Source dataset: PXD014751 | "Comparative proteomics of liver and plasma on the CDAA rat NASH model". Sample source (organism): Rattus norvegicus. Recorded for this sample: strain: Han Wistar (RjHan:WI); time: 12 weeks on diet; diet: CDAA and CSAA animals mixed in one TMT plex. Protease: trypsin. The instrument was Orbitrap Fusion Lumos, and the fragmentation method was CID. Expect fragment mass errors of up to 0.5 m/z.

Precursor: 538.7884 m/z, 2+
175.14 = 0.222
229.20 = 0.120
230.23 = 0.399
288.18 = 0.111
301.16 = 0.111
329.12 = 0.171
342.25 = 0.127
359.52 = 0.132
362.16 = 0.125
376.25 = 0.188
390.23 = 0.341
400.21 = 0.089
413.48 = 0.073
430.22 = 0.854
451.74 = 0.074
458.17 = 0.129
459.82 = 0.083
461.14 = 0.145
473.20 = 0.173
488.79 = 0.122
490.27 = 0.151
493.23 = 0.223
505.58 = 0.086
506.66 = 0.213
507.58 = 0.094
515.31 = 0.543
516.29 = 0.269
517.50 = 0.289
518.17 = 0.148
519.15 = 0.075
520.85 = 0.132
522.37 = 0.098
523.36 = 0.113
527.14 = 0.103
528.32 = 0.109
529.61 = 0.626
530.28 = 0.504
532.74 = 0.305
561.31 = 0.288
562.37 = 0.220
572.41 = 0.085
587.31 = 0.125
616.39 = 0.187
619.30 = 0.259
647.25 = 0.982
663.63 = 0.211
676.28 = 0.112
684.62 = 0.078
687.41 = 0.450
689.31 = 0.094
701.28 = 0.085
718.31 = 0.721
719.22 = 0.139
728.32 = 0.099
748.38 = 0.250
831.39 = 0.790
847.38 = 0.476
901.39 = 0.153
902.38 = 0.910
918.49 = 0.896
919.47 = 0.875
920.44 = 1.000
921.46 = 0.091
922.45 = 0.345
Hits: {"[TMT6plex]-C[Carbamidomethyl]AGEALAR": 0.99}
Modified residues: a TMT 6/10/11-plex tag on the N-terminus and carbamidomethylation on C1; Chemical formula: C41[13C]4H78N13[15N]O14S; Precursor error: -2.3 ppm; Organism: Rattus norvegicus; Precursor neutral mass: 1075.562 Da; Termini: one end was not made by the enzyme; Order not shown by the fragments: none
Labelled peaks: 175.14 [y1+] | 362.16 [a1+] | 390.23 [b1+] | 430.22 [y4+] | 451.74 [b7++] | 461.14 [b2+] | 490.27 [a3+] | 518.17 [b3+] | 529.61 [p-H2O++] | 616.39 [y6+] | 619.30 [a4+] | 647.25 [b4+] | 687.41 [y7+] | 718.31 [b5+] | 719.22 [b5+ M+1] | 831.39 [b6+] | 902.38 [b7+]